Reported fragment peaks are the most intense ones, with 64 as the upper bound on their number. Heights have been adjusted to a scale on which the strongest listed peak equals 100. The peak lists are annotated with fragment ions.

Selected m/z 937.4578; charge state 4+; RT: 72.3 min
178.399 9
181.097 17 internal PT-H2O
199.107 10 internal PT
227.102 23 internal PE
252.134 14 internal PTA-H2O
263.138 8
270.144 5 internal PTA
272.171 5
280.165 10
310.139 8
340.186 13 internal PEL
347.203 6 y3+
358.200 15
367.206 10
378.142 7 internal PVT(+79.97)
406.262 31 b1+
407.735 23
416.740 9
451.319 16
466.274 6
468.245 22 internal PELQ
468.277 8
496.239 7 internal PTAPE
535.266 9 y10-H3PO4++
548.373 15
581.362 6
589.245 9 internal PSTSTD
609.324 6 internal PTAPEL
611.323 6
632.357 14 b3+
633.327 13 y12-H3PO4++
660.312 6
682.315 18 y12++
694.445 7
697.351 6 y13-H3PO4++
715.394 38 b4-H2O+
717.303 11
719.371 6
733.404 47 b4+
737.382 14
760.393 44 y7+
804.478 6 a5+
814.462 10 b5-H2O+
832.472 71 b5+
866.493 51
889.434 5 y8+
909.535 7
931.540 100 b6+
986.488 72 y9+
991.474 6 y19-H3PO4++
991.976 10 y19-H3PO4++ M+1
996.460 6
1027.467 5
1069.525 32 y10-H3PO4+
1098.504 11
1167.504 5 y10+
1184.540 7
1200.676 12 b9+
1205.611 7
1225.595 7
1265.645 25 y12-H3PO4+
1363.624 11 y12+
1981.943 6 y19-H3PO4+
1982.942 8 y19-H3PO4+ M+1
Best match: (+304.21)-TPETVVPTAPELQPSTSTDQPVT(+79.97)PEPTSQATR
Match probability: 90%
Molecular formula: C151[13C]7H258N39[15N]2O61P
Monoisotopic mass: 3745.8260 Da
Explained intensity: 71%
Protein match: Mediator of DNA damage checkpoint protein 1 (MDC1, Q14676)
Residues: 1444-1475
Taxon: Homo sapiens
Residues the ladder does not order: P2-E3, P7-A9, P10-Q20, P21-V22, P26-Q29, A30-R32

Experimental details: Organism(s): Homo sapiens. Conditions of this sample: extract: phosphopeptide enrichment (Fe-NTA). Digestion enzyme: trypsin. Tandem mass spectra were obtained on Orbitrap Fusion Lumos by means of HCD fragmentation.